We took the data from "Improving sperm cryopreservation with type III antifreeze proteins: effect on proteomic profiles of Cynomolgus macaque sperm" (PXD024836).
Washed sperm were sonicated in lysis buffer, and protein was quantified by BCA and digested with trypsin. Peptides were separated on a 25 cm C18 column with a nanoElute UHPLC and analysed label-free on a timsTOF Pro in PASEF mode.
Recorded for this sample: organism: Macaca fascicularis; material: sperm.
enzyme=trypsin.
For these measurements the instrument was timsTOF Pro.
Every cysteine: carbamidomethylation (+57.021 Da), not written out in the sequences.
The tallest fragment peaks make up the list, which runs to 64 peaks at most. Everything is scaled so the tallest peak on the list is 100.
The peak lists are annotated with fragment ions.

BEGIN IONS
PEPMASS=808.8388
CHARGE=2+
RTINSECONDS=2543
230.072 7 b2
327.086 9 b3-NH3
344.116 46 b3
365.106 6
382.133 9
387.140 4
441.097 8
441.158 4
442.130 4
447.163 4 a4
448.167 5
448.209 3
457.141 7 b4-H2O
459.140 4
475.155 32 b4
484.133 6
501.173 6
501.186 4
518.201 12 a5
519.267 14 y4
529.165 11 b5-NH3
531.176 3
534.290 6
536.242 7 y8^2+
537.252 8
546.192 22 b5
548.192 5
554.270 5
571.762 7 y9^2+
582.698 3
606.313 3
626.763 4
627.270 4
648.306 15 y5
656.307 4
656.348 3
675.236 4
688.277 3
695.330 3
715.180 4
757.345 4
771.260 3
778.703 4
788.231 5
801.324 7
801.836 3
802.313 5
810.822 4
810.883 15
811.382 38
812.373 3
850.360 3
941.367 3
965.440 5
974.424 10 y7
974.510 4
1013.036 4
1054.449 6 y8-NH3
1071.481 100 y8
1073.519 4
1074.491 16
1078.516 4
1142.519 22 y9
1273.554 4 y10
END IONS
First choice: DNNMAPYYEALCR
Assignment confidence: 0.99
Modified residues: only the fixed ones
Molecular formula: C68H101N19O23S2
Calculated monoisotopic mass: 1615.6759 Da
Precursor error: -8.0 ppm
Matched intensity: 56%
Bonds covered: 7 of 12